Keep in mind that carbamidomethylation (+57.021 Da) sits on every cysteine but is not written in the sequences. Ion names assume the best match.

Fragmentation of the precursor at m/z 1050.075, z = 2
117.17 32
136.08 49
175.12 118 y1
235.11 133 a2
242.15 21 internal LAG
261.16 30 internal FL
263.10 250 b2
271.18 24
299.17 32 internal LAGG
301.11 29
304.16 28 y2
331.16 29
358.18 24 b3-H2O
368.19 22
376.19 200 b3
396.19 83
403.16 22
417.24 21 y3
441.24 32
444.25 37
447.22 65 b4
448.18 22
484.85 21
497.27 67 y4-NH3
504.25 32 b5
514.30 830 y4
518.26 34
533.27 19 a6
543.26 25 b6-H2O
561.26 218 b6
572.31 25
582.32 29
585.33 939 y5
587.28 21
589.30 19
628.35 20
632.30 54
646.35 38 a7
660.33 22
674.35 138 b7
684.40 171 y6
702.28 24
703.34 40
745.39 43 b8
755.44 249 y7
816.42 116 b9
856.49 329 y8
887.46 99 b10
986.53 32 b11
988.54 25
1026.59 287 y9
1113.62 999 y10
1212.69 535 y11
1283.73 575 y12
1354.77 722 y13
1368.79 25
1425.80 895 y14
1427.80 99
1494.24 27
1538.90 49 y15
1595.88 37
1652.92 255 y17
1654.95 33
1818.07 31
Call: DFLAGGIAAAVSK(+42.01)TAVAPIER, probability 0.99
Molecular formula: C94H155N25O29; Calculated monoisotopic mass: 2098.1423 Da; Matched intensity: 90%; Backbone bonds with an ion: 19 of 20; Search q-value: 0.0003; From protein: ADP/ATP translocase 1 (Slc25a4, P48962); Position in protein: 11-31

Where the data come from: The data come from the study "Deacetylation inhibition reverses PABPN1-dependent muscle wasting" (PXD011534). The sample is from Mus musculus. Experimental condition: genotype: PABPN1 knockdown (shRNA); extract: acetyl-lysine peptide enrichment. The protein sample was treated with trypsin for digestion. Instrument = Q Exactive.